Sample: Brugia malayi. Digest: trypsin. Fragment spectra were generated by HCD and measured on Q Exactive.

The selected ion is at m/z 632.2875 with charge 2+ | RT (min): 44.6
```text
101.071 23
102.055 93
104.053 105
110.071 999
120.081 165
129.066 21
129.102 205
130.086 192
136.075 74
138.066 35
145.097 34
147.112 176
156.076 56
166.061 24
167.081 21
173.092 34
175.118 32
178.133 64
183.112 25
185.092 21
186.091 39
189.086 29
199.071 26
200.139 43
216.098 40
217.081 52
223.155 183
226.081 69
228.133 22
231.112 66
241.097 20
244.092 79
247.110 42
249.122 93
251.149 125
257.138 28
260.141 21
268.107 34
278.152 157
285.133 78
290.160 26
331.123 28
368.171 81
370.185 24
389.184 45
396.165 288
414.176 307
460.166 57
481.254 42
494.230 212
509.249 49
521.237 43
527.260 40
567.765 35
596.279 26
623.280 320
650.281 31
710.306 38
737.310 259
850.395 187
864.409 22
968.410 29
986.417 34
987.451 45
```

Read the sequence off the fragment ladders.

Taking the precursor at m/z 632.2875 with its charge of 2+, we get a neutral mass of 1262.560 Da.

From a start of water plus a proton (19.018), the y ions read from the C-terminal end:
y1 147.112: +128.094 = K
y2 278.152: +131.040 = M
y4 521.237: +243.085 = a mass that would fit D + Q, or E + N, or G + W
y5 650.281: +129.044 = E
y6 737.310: +87.029 = S
y7 850.395: +113.085 = L/I
y8 987.451: +137.056 = H
Remaining mass between the last y ion and MH+: 276.12 = a mass that would fit E + F

Reading from the N-terminal end, the b series starts at a proton (1.007):
b? 414.176: +413.169 = a stretch of undetermined residues
b? 527.260: +113.084 = L/I
b? 986.417: +459.157 = a stretch of undetermined residues
MH+ minus water minus the last b ion: 259.14 = a mass that would fit K + M

Sequence with mass gaps: [276.12 Da]HLSE[243.085 Da]MK. Read L as L or I.

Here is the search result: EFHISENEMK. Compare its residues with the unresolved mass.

The gap of 276.12 is EF, calculated 276.111.
The gap of 243.085 is NE, calculated 243.086.
Total: 1262.560 Da calculated, 1262.560 Da from the precursor.

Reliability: 0.99
Interpreted peaks: 102.06: a_1; 104.05: Imm-M; 110.07: Imm-H; 120.08: Imm-F; 129.10: y_1-H2O; 130.09: y_1-NH3; 147.11: y_1; 189.09: SE-CO internal; 199.07: SE-H2O internal; 216.10: EN-CO internal; 217.08: SE internal; 223.16: HI-CO internal; 226.08: EN-H2O internal; 244.09: EN internal; 249.12: a_2; 251.15: HI internal; 257.14: FH-CO internal; 260.14: y_2-H2O; 278.15: y_2; 285.13: FH internal; 331.12: SEN internal; 389.18: y_3-H2O; 396.17: b_3-H2O; 414.18: b_3; 460.17: SENE internal; 494.23: y_8^2; 509.25: b_4-H2O; 521.24: y_4; 527.26: b_4; 567.77: y_9^2; 596.28: b_5-H2O; 623.28: parent-H2O^2; 650.28: y_5; 737.31: y_6; 850.40: y_7; 968.41: b_8-H2O; 986.42: b_8; 987.45: y_8